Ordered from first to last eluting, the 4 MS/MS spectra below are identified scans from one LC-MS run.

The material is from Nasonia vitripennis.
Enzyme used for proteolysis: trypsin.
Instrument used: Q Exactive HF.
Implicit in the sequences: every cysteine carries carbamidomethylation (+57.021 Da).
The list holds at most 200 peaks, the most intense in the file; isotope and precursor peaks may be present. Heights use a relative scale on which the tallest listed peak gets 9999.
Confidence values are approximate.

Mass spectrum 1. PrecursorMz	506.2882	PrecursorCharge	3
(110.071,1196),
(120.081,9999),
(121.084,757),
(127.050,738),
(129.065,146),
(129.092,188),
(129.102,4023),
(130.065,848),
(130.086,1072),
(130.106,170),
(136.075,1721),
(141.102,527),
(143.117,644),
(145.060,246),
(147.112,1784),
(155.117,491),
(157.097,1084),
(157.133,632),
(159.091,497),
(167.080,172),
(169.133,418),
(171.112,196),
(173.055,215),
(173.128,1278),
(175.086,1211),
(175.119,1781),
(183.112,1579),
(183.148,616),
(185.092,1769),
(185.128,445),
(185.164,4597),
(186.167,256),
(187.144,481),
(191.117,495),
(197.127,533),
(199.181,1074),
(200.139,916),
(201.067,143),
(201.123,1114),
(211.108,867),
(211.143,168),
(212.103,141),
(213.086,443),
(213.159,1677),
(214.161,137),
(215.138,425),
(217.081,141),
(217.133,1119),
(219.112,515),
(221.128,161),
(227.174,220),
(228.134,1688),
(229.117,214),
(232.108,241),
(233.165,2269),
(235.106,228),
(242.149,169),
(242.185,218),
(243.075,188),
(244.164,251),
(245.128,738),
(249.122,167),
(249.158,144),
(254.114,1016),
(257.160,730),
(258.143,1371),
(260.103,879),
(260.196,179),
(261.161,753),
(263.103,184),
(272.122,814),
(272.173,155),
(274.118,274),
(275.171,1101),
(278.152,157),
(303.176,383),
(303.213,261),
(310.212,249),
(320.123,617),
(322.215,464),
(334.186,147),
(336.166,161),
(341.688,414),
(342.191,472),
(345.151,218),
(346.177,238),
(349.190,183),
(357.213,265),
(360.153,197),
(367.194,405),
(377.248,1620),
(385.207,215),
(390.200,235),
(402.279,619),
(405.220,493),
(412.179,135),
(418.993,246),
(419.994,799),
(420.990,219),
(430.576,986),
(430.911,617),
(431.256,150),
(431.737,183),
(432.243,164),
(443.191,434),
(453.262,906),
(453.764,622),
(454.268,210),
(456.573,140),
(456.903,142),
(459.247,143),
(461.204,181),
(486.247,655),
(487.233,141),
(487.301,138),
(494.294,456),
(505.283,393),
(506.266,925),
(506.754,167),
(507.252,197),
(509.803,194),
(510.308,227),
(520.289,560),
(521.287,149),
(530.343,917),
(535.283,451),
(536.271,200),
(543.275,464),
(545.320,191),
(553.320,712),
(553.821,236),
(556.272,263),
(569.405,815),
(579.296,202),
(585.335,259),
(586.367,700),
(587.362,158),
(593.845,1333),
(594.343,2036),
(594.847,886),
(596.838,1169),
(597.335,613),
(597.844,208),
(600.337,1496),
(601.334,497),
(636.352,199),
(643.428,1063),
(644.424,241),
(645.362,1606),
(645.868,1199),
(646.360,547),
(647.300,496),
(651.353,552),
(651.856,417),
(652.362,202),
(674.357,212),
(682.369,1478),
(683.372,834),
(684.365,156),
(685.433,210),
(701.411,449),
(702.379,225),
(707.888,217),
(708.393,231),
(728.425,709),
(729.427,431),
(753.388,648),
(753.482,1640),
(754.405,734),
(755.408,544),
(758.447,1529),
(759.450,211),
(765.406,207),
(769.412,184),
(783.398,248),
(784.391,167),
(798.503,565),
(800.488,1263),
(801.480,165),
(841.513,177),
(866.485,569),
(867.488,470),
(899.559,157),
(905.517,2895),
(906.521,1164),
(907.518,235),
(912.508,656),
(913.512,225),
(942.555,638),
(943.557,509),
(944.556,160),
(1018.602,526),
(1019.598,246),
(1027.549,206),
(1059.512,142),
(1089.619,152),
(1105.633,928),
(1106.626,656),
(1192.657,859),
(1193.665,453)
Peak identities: Imm-F (120.08); Imm-F iso1 (121.08); y1 (175.12); a2 (200.14); b2-NH3 (211.11); b2 (228.13); internal PSS-H2O (254.11); y4-NH3++ (257.16); internal PSS (272.12); y2 (303.21); y5++ (322.22); internal PSSI (385.21); y3 (402.28); y11+++ (430.58); y11+++ iso1 (430.91); y7++ (453.26); y7++ iso1 (453.76); y7++ iso2 (454.27); y8++ (509.80); y8++ iso1 (510.31); y4 (530.34); y9++ (553.32); y9++ iso1 (553.82); y10++ (596.84); y10++ iso1 (597.34); y11-H2O++ (636.35); y5 (643.43); y11++ (645.36); y11++ iso1 (645.87); internal PSSIFD (647.30); y12++ (702.38); y6 (758.45); y6 iso1 (759.45); y7 (905.52); y7 iso1 (906.52); y7 iso2 (907.52); y8 (1018.60); y8 iso1 (1019.60); y9 (1105.63); y10 (1192.66); y10 iso1 (1193.67)
Possible peptides:
#1 INPSSIFDIQVKR (99%)
Probably mixed in: VLDPFTIKPIDQK, 3+, precursor 505.29. Ions: y1 (147.11); b2 (213.16); y2 (275.17); y3 (390.20); y5 (600.34); y6 (728.43); y7 (841.51); y8 (942.56)

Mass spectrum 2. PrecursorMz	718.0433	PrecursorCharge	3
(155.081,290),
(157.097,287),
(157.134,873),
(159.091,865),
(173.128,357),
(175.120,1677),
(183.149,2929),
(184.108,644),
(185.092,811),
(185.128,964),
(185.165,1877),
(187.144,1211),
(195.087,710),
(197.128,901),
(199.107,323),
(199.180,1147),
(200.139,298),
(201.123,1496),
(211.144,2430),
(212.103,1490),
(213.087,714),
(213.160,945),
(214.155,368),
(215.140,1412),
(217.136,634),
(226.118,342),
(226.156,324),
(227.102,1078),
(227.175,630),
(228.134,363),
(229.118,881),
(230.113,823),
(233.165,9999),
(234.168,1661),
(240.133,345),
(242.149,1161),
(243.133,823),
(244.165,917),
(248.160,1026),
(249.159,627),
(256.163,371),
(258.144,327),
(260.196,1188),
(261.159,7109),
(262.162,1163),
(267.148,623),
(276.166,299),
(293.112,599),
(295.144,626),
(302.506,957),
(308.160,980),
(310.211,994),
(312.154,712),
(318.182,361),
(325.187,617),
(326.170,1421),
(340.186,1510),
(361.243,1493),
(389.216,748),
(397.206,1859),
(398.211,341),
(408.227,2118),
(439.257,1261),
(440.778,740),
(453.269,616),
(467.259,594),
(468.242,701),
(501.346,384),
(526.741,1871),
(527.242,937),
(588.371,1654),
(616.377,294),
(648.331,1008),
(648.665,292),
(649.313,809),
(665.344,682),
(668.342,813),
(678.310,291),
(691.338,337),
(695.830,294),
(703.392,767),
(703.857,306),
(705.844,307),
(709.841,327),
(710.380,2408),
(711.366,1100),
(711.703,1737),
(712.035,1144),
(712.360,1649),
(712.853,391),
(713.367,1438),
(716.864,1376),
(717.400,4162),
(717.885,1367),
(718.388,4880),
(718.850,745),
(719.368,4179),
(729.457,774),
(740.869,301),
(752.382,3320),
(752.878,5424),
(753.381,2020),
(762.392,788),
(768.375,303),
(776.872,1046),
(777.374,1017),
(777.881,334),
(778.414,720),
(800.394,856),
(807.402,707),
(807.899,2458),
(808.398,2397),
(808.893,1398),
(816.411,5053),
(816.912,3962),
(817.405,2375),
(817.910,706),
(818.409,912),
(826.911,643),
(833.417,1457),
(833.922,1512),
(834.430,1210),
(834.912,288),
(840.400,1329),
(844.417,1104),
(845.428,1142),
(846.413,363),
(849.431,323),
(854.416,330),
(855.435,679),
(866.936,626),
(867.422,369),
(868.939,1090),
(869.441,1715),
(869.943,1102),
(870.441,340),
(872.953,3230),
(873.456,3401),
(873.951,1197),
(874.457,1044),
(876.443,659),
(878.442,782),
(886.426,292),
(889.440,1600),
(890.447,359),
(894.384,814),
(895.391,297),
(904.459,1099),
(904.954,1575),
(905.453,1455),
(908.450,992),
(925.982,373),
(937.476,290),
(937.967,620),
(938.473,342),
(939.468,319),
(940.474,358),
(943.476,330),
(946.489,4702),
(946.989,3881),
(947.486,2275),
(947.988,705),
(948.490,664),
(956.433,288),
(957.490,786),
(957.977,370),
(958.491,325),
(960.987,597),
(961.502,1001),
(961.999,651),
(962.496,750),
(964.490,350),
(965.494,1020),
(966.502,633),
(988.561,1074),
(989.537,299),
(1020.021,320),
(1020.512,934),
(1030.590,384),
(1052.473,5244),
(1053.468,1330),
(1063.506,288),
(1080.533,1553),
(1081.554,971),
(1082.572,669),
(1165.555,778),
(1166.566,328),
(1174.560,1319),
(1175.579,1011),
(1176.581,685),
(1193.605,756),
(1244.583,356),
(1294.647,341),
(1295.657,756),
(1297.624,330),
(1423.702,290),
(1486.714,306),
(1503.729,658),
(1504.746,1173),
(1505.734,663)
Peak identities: internal GGI (228.13); a2 (233.17); a2 iso1 (234.17); y2 (260.20); b2 (261.16); b2 iso1 (262.16); y3 (361.24); internal FIQ (389.22); b3 (408.23); y6 (588.37); y7 (703.39); y14++ (752.38); y14++ iso1 (752.88); y14++ iso2 (753.38); y15-H2O++ (807.40); y15-NH3++ (807.90); y15-NH3++ iso1 (808.40); y15-NH3++ iso2 (808.89); y15++ (816.41); y15++ iso1 (816.91); y16++ (872.95); y16++ iso1 (873.46); y16++ iso2 (873.95); y16++ iso3 (874.46); y17-H2O++ (937.48); b17-H2O++ (937.97); b17-H2O++ iso1 (938.47); y17++ (946.49); y17++ iso1 (946.99); y17++ iso2 (947.49); y17++ iso3 (947.99); y18++ (1020.02)
Possible peptides:
#1 LFFIQACQGDRLDGGITLK (90%)

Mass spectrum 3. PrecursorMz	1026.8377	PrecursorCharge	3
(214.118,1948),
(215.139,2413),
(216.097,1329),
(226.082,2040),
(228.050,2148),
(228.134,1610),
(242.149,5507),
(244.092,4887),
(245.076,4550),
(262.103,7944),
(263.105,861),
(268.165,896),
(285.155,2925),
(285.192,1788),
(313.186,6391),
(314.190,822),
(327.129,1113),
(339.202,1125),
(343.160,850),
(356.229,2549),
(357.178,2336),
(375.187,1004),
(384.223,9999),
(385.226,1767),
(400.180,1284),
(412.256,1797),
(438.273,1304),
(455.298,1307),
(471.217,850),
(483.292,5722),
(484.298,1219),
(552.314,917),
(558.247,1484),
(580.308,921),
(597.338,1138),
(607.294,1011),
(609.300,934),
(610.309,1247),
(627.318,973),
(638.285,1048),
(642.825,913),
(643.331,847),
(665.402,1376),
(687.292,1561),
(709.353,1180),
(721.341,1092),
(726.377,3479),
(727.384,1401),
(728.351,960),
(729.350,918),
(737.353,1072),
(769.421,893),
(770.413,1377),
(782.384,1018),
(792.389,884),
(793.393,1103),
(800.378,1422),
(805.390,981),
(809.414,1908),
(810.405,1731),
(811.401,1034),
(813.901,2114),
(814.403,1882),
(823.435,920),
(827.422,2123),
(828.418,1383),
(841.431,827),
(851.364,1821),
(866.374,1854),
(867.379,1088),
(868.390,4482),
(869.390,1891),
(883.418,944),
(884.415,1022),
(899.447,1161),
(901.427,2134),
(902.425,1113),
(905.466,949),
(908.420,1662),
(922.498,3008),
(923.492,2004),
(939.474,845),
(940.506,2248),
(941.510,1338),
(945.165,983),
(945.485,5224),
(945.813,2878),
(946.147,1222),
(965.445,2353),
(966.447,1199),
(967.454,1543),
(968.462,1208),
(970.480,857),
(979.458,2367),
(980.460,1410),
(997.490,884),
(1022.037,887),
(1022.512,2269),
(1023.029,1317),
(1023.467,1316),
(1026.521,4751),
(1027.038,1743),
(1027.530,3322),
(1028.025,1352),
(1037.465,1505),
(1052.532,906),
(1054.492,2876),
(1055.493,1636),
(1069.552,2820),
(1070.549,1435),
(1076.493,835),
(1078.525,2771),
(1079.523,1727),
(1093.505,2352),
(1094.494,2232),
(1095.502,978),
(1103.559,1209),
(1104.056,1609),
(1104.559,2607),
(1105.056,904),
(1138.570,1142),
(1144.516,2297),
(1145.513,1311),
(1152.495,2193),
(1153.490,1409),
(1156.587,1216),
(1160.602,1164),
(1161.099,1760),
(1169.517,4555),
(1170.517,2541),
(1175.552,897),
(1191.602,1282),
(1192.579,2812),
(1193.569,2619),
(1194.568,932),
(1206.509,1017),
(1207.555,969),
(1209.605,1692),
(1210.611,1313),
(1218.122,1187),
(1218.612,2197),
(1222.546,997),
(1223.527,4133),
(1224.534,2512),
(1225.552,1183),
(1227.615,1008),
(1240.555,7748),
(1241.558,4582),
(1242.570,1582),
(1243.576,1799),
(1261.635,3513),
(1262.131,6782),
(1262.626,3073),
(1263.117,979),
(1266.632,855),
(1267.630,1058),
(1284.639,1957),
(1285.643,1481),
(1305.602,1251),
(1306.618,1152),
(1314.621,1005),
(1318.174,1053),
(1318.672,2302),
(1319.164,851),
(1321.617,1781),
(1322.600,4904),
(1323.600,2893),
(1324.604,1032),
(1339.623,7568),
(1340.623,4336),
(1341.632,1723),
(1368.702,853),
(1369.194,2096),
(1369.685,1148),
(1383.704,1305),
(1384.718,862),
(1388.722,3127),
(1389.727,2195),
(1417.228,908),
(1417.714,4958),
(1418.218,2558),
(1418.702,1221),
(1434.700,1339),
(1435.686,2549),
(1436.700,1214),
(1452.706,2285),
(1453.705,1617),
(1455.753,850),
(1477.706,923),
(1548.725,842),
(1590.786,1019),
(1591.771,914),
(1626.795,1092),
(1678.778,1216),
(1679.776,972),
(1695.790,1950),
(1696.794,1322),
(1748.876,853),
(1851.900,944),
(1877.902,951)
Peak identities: internal VN (214.12); internal TI (215.14); internal SAG (216.10); internal NL (228.13); b3 (242.15); y2-H2O (244.09); y2-NH3 (245.08); y2 (262.10); y2 iso1 (263.11); internal AVN (285.16); a4 (285.19); b4 (313.19); b4 iso1 (314.19); internal VNE (343.16); a5 (356.23); y3-H2O (357.18); y3 (375.19); b5 (384.22); b5 iso1 (385.23); internal GVNE (400.18); a6 (455.30); y4-H2O (471.22); b6 (483.29); b6 iso1 (484.30); b7-NH3 (580.31); b7 (597.34); b8-NH3 (709.35); b8 (726.38); b8 iso1 (727.38); b9-H2O (809.41); b9-NH3 (810.41); b9 (827.42); b9 iso1 (828.42); y7-NH3 (851.36); y7 (868.39); y7 iso1 (869.39); b10-H2O (922.50); b10 (940.51); b10 iso1 (941.51); y8 (967.45); y8 iso1 (968.46); y9-NH3 (1037.47); b11-NH3 (1052.53); y9 (1054.49); y9 iso1 (1055.49); b11 (1069.55); b11 iso1 (1070.55); b12-H2O (1138.57); y10-NH3 (1152.50); y10-NH3 iso1 (1153.49); b12 (1156.59); y10 (1169.52); y10 iso1 (1170.52); b13-H2O (1209.61); b13-H2O iso1 (1210.61); y11-H2O (1222.55); y11-NH3 (1223.53); y11-NH3 iso1 (1224.53); b13 (1227.62); y11 (1240.56); y11 iso1 (1241.56); y11 iso2 (1242.57); y11 iso3 (1243.58); b14-H2O (1266.63); b14-H2O iso1 (1267.63); b14 (1284.64); b14 iso1 (1285.64); y12-H2O (1321.62); y12-NH3 (1322.60); y12-NH3 iso1 (1323.60); y12-NH3 iso2 (1324.60); y12 (1339.62); y12 iso1 (1340.62); y12 iso2 (1341.63); b15 (1383.70); b15 iso1 (1384.72); y13-H2O (1434.70); y13-NH3 (1435.69); y13-NH3 iso1 (1436.70); y13 (1452.71); y13 iso1 (1453.71); b17 (1626.80); y15-NH3 (1678.78); y15-NH3 iso1 (1679.78); y15 (1695.79); y15 iso1 (1696.79)
Possible peptides:
#1 AVAAAVNETIESAGVNEIVADSVHQNNLNE (99%)

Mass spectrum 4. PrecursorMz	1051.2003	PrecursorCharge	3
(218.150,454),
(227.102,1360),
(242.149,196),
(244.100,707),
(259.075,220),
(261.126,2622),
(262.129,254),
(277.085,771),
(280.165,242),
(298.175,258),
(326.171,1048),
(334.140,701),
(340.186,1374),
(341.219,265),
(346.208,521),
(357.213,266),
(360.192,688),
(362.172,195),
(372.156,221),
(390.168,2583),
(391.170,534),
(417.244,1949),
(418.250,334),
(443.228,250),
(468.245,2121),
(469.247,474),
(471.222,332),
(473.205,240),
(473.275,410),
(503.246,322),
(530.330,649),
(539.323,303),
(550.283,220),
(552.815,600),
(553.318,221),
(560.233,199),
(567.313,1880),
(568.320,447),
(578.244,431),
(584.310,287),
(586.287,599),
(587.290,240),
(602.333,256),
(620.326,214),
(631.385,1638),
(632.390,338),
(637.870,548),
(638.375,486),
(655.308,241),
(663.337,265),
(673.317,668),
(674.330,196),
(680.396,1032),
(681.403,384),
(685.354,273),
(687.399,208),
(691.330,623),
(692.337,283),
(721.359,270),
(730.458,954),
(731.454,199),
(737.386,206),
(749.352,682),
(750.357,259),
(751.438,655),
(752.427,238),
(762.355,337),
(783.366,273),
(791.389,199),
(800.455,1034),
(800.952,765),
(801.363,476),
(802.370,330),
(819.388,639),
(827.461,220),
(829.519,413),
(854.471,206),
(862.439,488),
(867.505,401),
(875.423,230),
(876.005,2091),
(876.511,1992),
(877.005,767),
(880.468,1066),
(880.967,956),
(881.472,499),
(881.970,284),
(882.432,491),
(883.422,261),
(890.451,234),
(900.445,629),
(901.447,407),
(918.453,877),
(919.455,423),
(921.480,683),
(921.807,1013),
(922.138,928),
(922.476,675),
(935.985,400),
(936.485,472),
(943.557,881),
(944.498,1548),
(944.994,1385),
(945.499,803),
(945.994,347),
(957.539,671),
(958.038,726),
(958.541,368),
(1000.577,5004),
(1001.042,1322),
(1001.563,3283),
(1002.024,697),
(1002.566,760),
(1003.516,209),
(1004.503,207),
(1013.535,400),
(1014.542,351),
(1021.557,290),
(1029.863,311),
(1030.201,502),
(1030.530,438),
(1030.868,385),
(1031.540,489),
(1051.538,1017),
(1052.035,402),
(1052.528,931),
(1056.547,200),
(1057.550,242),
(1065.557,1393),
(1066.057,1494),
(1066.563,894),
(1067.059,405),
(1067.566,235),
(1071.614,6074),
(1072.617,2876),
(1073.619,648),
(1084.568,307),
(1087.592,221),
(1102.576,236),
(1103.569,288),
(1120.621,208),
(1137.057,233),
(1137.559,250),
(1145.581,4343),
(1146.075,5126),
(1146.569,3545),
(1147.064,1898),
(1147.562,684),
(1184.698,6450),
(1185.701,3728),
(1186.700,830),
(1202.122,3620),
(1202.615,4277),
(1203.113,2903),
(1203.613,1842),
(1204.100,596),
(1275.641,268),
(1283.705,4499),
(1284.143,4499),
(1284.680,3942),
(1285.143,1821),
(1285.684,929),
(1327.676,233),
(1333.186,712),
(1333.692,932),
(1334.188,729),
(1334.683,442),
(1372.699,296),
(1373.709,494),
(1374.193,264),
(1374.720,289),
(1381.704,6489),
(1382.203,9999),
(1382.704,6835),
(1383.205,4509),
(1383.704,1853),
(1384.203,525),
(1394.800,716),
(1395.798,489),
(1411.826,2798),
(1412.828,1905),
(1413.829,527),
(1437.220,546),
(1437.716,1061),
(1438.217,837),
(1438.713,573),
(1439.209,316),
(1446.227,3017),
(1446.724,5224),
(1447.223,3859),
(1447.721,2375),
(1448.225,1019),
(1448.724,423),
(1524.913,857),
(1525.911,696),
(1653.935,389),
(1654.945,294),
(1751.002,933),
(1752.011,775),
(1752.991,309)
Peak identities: b2 (261.13); b2 iso1 (262.13); b3-CH4SO (326.17); internal PVY (360.19); a3 (362.17); b3-H2O (372.16); b3 (390.17); b3 iso1 (391.17); internal M[+15.9949]EPV (473.21); internal PVYL (473.28); y10++ (552.82); y10++ iso1 (553.32); b5 (586.29); b5 iso1 (587.29); y12++ (637.87); y12++ iso1 (638.38); b6-CH4SO (685.35); y13++ (687.40); a6 (721.36); b6 (749.35); b6 iso1 (750.36); y15++ (800.46); y15++ iso1 (800.95); b7 (862.44); y16++ (880.47); y16++ iso1 (880.97); y16++ iso2 (881.47); y16++ iso3 (881.97); y24+++ (921.48); y24+++ iso1 (921.81); y24+++ iso2 (922.14); y24+++ iso3 (922.48); y17-NH3++ (935.99); y17-NH3++ iso1 (936.49); y17++ (944.50); y17++ iso1 (944.99); y17++ iso2 (945.50); y17++ iso3 (945.99); y18++ (1001.04); precursor-CH4SO+++ (1029.86); precursor-CH4SO+++ iso1 (1030.20); precursor-CH4SO+++ iso2 (1030.53); precursor-CH4SO+++ iso3 (1030.87); y19-H2O++ (1056.55); y19++ (1065.56); y19++ iso1 (1066.06); y19++ iso2 (1066.56); y19++ iso3 (1067.06); y10-NH3 (1087.59); y20-NH3++ (1137.06); y20-NH3++ iso1 (1137.56); y20++ (1145.58); y20++ iso1 (1146.08); y20++ iso2 (1146.57); y20++ iso3 (1147.06); y21++ (1202.12); y21++ iso1 (1202.62); y21++ iso2 (1203.11); y21++ iso3 (1203.61); y23++ (1333.19); y23++ iso1 (1333.69); y23++ iso2 (1334.19); y23++ iso3 (1334.68); y24-H2O++ (1372.70); y24++ (1381.70); y24++ iso1 (1382.20); y24++ iso2 (1382.70); y24++ iso3 (1383.21); y25-H2O++ (1437.22); y25-NH3++ (1437.72); y25-NH3++ iso1 (1438.22); y25-NH3++ iso2 (1438.71); y25-NH3++ iso3 (1439.21); y25++ (1446.23); y25++ iso1 (1446.72); y25++ iso2 (1447.22); y25++ iso3 (1447.72)
Possible peptides:
#1 LM[+15.9949]EPVYLCEIQCPEVAVGGIYGVLNRR (99%)
Probably mixed in: STYPELQVIAGNVVTIAQAK, 2+, precursor 1051.58. Ions: y2 (218.15); y3 (346.21); y4 (417.24); y5 (530.33); b5 (578.24); b6 (691.33); b7 (819.39); y8 (829.52); b8 (918.45); y9 (943.56); y10 (1000.58); b9 (1031.54); y11 (1071.61); b10 (1102.58); y12 (1184.70); y14 (1411.83); y15 (1524.91); y17 (1751.00)